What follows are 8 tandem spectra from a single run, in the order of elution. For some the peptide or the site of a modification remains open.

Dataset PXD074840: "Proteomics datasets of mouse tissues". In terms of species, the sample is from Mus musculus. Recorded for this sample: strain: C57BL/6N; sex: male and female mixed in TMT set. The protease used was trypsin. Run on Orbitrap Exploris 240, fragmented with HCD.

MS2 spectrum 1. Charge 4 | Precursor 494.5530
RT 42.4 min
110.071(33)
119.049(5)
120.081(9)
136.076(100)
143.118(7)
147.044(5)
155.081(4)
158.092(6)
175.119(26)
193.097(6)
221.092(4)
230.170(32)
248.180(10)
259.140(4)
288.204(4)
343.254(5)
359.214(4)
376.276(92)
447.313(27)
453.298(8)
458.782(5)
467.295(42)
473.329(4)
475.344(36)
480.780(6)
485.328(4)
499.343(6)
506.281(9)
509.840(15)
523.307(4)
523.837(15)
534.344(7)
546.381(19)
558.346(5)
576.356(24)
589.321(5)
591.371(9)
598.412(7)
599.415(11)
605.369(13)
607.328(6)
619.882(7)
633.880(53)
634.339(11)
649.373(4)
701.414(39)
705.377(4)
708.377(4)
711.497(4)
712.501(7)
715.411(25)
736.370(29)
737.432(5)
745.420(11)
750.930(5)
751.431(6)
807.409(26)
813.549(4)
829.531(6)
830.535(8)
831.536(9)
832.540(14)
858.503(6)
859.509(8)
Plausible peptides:
1. [+229.1629]-TLVRPHIYGYAVK[+229.1629] [0.98]
Fragment ions:
m/z 376.276: y1
m/z 475.344: y2
m/z 546.381: y3
m/z 467.295: b6^2
m/z 523.837: b7^2
m/z 605.369: b8^2
m/z 633.880: b9^2
m/z 715.411: b10^2
m/z 750.930: b11^2
m/z 458.782: b6-NH3^2
m/z 193.097: internal YG-CO
m/z 221.092: internal YG
m/z 110.071: immonium H
m/z 136.076: immonium Y
m/z 230.170: whole tag
m/z 751.431: b11^2+i

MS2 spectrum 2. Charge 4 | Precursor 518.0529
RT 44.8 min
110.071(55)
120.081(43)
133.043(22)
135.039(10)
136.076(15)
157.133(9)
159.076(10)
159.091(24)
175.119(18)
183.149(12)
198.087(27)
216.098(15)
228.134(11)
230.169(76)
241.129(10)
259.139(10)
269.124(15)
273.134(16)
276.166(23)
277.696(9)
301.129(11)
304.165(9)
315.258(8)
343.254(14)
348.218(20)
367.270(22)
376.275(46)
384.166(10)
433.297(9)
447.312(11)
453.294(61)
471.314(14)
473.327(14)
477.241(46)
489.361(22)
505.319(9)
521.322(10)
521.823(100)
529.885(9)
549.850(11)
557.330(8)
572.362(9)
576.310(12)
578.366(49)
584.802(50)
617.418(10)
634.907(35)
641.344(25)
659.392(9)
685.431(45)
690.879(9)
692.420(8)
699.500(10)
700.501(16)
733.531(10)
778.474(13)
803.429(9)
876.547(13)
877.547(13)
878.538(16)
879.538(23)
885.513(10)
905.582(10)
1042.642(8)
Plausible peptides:
1. GASAINWTLIHGDK[+229.1629]K[+229.1629] [0.99]
Fragment ions:
m/z 376.275: y1
m/z 733.531: y2
m/z 367.270: y2^2
m/z 905.582: y4
m/z 453.294: y4^2
m/z 1042.642: y5
m/z 521.823: y5^2
m/z 348.218: y5^3
m/z 578.366: y6^2
m/z 634.907: y7^2
m/z 685.431: y8^2
m/z 778.474: y9^2
m/z 557.330: y10^3
m/z 216.098: b3
m/z 198.087: b3-H2O
m/z 269.124: b4-H2O
m/z 159.076: internal AS
m/z 228.134: internal IN
m/z 273.134: internal NW-CO
m/z 301.129: internal NW
m/z 110.071: immonium H
m/z 159.091: immonium W
m/z 230.169: whole tag

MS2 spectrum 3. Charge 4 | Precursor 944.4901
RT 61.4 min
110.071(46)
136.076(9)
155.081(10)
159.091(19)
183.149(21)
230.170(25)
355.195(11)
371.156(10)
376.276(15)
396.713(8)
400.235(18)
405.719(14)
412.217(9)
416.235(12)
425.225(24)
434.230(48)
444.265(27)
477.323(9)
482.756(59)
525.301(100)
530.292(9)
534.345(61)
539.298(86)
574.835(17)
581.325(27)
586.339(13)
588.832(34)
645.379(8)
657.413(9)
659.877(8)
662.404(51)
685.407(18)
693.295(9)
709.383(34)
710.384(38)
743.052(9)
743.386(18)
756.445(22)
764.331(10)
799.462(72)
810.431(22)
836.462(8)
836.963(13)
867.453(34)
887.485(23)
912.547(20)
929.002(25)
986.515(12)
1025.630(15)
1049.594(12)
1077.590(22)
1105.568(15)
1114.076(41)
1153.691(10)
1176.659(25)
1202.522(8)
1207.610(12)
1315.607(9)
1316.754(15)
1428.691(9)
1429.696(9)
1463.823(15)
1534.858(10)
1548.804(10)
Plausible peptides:
1. [+229.1629]-VDHQTGPIVWGEPGTN[+0.9840]GQHAFYQLIHQGTK[+229.1629] [0.98]
Fragment ions:
m/z 376.276: y1
m/z 477.323: y2
m/z 534.345: y3
m/z 662.404: y4
m/z 799.462: y5
m/z 400.235: y5^2
m/z 912.547: y6
m/z 1025.630: y7
m/z 1153.691: y8
m/z 1316.754: y9
m/z 1463.823: y10
m/z 1534.858: y11
m/z 836.462: y12^2
m/z 929.002: y14^2
m/z 986.515: y15^2
m/z 1114.076: y18^2
m/z 743.052: y18^3
m/z 444.265: b2
m/z 581.325: b3
m/z 709.383: b4
m/z 355.195: b4^2
m/z 810.431: b5
m/z 405.719: b5^2
m/z 867.453: b6
m/z 434.230: b6^2
m/z 482.756: b7^2
m/z 1077.590: b8
m/z 539.298: b8^2
m/z 1176.659: b9
m/z 588.832: b9^2
m/z 710.384: b11^2
m/z 1548.804: b12
m/z 645.379: y4-NH3
m/z 1105.568: y18-NH3^2
m/z 396.713: b5-H2O^2
m/z 425.225: b6-H2O^2
m/z 530.292: b8-H2O^2
m/z 1049.594: a8
m/z 155.081: internal GP
m/z 371.156: internal PGTN[+0.9840]
m/z 110.071: immonium H
m/z 136.076: immonium Y
m/z 159.091: immonium W
m/z 230.170: whole tag
m/z 743.386: y18^3+i
m/z 836.963: y12^2+i

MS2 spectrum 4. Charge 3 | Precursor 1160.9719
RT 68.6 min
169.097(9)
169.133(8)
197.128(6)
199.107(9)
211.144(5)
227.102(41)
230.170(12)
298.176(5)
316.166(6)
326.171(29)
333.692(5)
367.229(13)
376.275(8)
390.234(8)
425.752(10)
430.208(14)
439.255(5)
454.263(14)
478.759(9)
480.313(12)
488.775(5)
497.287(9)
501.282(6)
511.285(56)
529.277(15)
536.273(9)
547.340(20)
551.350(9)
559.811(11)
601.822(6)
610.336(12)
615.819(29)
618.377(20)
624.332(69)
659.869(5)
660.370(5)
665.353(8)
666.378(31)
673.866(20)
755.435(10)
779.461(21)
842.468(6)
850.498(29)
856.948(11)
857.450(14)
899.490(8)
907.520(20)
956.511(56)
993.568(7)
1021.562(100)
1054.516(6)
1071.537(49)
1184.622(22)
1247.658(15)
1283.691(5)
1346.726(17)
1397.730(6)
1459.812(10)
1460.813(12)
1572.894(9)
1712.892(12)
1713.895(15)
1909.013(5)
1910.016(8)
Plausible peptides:
1. [+229.1629]-HIADLAGNPEVILPVPAFNVIN[+0.9840]GGSHAGNK[+229.1629] [0.99]
Fragment ions:
m/z 376.275: y1
m/z 547.340: y3
m/z 618.377: y4
m/z 755.435: y5
m/z 842.468: y6
m/z 899.490: y7
m/z 956.511: y8
m/z 478.759: y8^2
m/z 1071.537: y9
m/z 536.273: y9^2
m/z 1184.622: y10
m/z 1283.691: y11
m/z 1397.730: y12
m/z 1712.892: y15
m/z 856.948: y15^2
m/z 1909.013: y17
m/z 367.229: b1
m/z 480.313: b2
m/z 551.350: b3
m/z 666.378: b4
m/z 333.692: b4^2
m/z 779.461: b5
m/z 390.234: b5^2
m/z 850.498: b6
m/z 425.752: b6^2
m/z 907.520: b7
m/z 454.263: b7^2
m/z 1021.562: b8
m/z 511.285: b8^2
m/z 559.811: b9^2
m/z 1247.658: b10
m/z 624.332: b10^2
m/z 1346.726: b11
m/z 673.866: b11^2
m/z 1459.812: b12
m/z 1572.894: b13
m/z 1054.516: y9-NH3
m/z 615.819: b10-NH3^2
m/z 665.353: b11-NH3^2
m/z 993.568: a8
m/z 169.097: internal PA
m/z 169.133: internal PV-CO
m/z 197.128: internal PV
m/z 199.107: internal PE-CO
m/z 211.144: internal LP
m/z 227.102: internal PE
m/z 316.166: internal PAF
m/z 326.171: internal PEV
m/z 430.208: internal PAFN
m/z 439.255: internal PEVI
m/z 529.277: internal PAFNV
m/z 230.170: whole tag
m/z 857.450: y15^2+i
m/z 1460.813: b12+i
m/z 1713.895: y15+i
m/z 1910.016: y17+i

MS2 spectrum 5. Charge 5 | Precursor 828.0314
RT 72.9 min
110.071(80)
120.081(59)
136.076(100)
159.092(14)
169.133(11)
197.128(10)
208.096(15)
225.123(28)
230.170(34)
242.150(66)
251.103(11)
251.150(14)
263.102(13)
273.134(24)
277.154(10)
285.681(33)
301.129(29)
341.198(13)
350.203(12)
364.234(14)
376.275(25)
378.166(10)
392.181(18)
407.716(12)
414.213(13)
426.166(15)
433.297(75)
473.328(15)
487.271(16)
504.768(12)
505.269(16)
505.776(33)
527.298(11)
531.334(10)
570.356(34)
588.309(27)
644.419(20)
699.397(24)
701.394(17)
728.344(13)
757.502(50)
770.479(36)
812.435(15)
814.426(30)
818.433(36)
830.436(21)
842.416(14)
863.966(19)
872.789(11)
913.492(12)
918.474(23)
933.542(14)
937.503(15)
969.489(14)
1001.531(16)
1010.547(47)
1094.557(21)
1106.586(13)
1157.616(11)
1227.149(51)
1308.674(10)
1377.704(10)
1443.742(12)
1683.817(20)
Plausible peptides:
1. LQFDYVDLYLIHYPMALK[+229.1629]PGEENFPVDEHGK[+229.1629] [0.90]
Fragment ions:
m/z 376.275: y1
m/z 433.297: y2
m/z 570.356: y3
m/z 285.681: y3^2
m/z 699.397: y4
m/z 350.203: y4^2
m/z 814.426: y5
m/z 407.716: y5^2
m/z 913.492: y6
m/z 1010.547: y7
m/z 505.776: y7^2
m/z 1157.616: y8
m/z 1308.674: y19^2
m/z 872.789: y19^3
m/z 918.474: y20^3
m/z 242.150: b2
m/z 842.416: b13^2
m/z 1227.149: b18^2
m/z 341.198: y4-H2O^2
m/z 225.123: b2-NH3
m/z 169.133: internal PV-CO
m/z 197.128: internal PV
m/z 251.150: internal IH
m/z 263.102: internal FD
m/z 273.134: internal HY-CO
m/z 277.154: internal LY
m/z 301.129: internal HY
m/z 364.234: internal LIH
m/z 378.166: internal DYV
m/z 392.181: internal DLY
m/z 414.213: internal IHY
m/z 426.166: internal FDY
m/z 505.269: internal DLYL
m/z 527.298: internal YLIH
m/z 770.479: internal PMALK[+229.1629]
m/z 110.071: immonium H
m/z 120.081: immonium F
m/z 136.076: immonium Y
m/z 230.170: whole tag

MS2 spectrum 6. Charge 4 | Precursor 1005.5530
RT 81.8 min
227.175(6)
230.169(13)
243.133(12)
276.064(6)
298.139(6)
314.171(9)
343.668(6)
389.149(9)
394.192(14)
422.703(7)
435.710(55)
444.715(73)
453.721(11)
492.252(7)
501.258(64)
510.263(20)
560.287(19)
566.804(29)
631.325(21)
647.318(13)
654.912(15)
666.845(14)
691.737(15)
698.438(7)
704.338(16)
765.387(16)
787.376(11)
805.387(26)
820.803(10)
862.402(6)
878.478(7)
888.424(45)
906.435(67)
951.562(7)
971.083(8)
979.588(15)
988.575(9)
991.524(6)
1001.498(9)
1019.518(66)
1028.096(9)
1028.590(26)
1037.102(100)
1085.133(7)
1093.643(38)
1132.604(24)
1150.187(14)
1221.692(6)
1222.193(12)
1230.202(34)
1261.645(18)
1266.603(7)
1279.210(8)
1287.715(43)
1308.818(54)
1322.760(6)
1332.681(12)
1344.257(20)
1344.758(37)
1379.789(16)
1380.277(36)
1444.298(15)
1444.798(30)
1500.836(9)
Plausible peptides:
1. [+229.1629]-DGSASGTTLLEALDC[+57.0215]ILPPTRPTDK[+229.1629]PLRLPLQD [0.99]
Fragment ions:
m/z 951.562: y8
m/z 1308.818: y9
m/z 654.912: y9^2
m/z 988.575: y15^2
m/z 1037.102: y16^2
m/z 691.737: y16^3
m/z 1093.643: y17^2
m/z 1150.187: y18^2
m/z 1230.202: y19^2
m/z 1287.715: y20^2
m/z 1344.257: y21^2
m/z 1444.298: y23^2
m/z 1500.836: y24^2
m/z 560.287: b4
m/z 647.318: b5
m/z 704.338: b6
m/z 805.387: b7
m/z 906.435: b8
m/z 1019.518: b9
m/z 1132.604: b10
m/z 1261.645: b11
m/z 1332.681: b12
m/z 1028.096: y16-H2O^2
m/z 1028.590: y16-NH3^2
m/z 1085.133: y17-NH3^2
m/z 1221.692: y19-NH3^2
m/z 1279.210: y20-NH3^2
m/z 787.376: b7-H2O
m/z 888.424: b8-H2O
m/z 991.524: a9
m/z 227.175: internal LL
m/z 243.133: internal LE
m/z 276.064: internal DC[+57.0215]
m/z 314.171: internal LEA
m/z 389.149: internal LDC[+57.0215]
m/z 230.169: whole tag
m/z 1222.193: y19-NH3^2+i
m/z 1344.758: y21^2+i
m/z 1444.798: y23^2+i

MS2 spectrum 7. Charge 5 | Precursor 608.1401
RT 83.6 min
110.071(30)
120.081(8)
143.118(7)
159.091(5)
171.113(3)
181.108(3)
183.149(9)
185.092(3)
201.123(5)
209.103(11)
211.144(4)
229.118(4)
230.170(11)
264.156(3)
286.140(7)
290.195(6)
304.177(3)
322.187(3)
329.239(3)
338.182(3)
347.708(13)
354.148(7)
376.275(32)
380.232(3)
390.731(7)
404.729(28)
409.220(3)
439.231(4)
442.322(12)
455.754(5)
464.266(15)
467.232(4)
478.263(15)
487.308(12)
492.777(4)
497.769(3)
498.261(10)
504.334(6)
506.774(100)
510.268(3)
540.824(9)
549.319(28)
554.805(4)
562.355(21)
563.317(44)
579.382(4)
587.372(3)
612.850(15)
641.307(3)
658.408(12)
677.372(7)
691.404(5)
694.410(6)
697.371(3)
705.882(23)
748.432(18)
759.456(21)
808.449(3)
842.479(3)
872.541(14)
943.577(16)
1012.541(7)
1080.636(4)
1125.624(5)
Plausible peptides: none found

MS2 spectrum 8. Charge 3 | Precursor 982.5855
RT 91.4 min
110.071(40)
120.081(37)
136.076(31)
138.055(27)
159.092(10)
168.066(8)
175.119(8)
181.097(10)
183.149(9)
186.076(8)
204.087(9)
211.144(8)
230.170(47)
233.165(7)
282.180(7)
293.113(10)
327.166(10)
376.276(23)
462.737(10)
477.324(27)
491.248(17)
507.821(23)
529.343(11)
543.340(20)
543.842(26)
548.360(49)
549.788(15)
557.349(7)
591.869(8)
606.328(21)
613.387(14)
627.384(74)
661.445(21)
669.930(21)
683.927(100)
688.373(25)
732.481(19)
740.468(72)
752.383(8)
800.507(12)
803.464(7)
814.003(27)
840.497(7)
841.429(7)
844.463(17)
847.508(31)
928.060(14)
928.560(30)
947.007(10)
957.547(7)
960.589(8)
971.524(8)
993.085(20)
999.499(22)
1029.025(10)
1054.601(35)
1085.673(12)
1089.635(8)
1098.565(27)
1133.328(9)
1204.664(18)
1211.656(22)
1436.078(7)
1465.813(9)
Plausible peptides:
1. [+229.1629]-LAK[+229.1629]ENAPAIIFIDEIDAIATK[+229.1629] isolated at M+2 [0.99]
Fragment ions:
m/z 376.276: y1
m/z 477.324: y2
m/z 548.360: y3
m/z 661.445: y4
m/z 732.481: y5
m/z 847.508: y6
m/z 960.589: y7
m/z 1089.635: y8
m/z 1204.664: y9
m/z 507.821: b5^2
m/z 1085.673: b6
m/z 543.340: b6^2
m/z 591.869: b7^2
m/z 627.384: b8^2
m/z 683.927: b9^2
m/z 740.468: b10^2
m/z 814.003: b11^2
m/z 928.060: b13^2
m/z 282.180: internal PAI
m/z 120.081: immonium F
m/z 230.170: whole tag
m/z 543.842: b6^2+i
m/z 928.560: b13^2+i